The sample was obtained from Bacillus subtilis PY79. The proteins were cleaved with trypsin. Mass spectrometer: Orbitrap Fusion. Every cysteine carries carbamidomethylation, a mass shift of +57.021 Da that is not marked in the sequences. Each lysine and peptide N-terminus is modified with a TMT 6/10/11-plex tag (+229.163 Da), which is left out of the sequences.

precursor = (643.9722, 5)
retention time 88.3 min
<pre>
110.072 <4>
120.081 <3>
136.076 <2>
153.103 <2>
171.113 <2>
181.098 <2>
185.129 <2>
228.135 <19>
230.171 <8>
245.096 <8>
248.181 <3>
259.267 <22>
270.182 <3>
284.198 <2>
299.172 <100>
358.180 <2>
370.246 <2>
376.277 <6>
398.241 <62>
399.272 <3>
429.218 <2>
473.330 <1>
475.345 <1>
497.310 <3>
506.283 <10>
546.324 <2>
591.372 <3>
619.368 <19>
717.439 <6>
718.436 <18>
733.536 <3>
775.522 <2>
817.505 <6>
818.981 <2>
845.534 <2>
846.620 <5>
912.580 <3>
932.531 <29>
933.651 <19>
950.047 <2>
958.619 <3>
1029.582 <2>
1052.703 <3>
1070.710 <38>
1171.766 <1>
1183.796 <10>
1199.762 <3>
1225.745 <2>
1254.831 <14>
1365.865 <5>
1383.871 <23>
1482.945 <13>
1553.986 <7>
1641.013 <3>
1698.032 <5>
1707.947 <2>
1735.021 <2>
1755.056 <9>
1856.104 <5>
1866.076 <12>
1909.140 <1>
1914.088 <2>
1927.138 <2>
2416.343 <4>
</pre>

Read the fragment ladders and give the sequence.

A precursor at m/z 643.9722 with charge 5+ means a neutral mass of 3214.825 Da.

Stepping through the y ions from the C-terminus, beginning from water plus a proton (19.018):
y1 376.277: +357.259 = K(+229.16)
y2 733.536: +357.259 = K(+229.16)
y3 846.620: +113.084 = L/I
y4 933.651: +87.031 = S
y5 1070.710: +137.059 = H
y6 1183.796: +113.086 = L/I
y7 1254.831: +71.035 = A
y8 1383.871: +129.040 = E
y9 1482.945: +99.074 = V
y10 1553.986: +71.041 = A
y11 1641.013: +87.027 = S
y12 1698.032: +57.019 = G
y13 1755.056: +57.024 = G
y14 1856.104: +101.048 = T
y15 1927.138: +71.034 = A
Last y -> MH+ (whole peptide): 1288.69 = an unread stretch

Reading from the N-terminal end, the b series starts at a proton (1.007):
b2 506.283: +505.276 = a gap consistent with E + F, after taking off the terminal +229.16
b3 619.368: +113.085 = L/I
b4 718.436: +99.068 = V
b5 817.505: +99.069 = V
b6 932.531: +115.026 = D
b7 1029.582: +97.051 = P

From b 1029.582, y 1927.138 and the neutral mass: 260.12 = a gap consistent with L/I + M(+15.99), or P + Y

Result: [505.276]LVVDP[260.12]ATGGSAVEALHSLKK, incomplete where a mass is shown. L is written for L/I.

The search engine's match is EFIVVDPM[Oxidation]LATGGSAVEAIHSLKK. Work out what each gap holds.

The gap of 505.276 is [TMT6plex]-EF, calculated 505.274.
The gap of 260.12 is M[Oxidation]L, calculated 260.119.
Calculated mass 3214.824 Da; observed 3214.825 Da.

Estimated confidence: 99%
Explained peaks: imm. H (110.072), imm. F (120.081), internal AV (171.113), internal LA (185.129), whole tag (230.171), internal PM[Oxidation] (245.096), internal PM[Oxidation]L (358.180), y1 (376.277), internal PM[Oxidation]LA (429.218), b2 (506.283), a3 (591.372), b3 (619.368), b4 (718.436), y2 (733.536), b5 (817.505), y3 (846.620), b6 (932.531), y4 (933.651), b7 (1029.582), y5-H2O (1052.703), y5 (1070.710), y6 (1183.796), y7 (1254.831), y8-H2O (1365.865), y8 (1383.871), y9 (1482.945), y10 (1553.986), y11 (1641.013), y12 (1698.032), y13 (1755.056), y14 (1856.104), y15-H2O (1909.140), y15 (1927.138)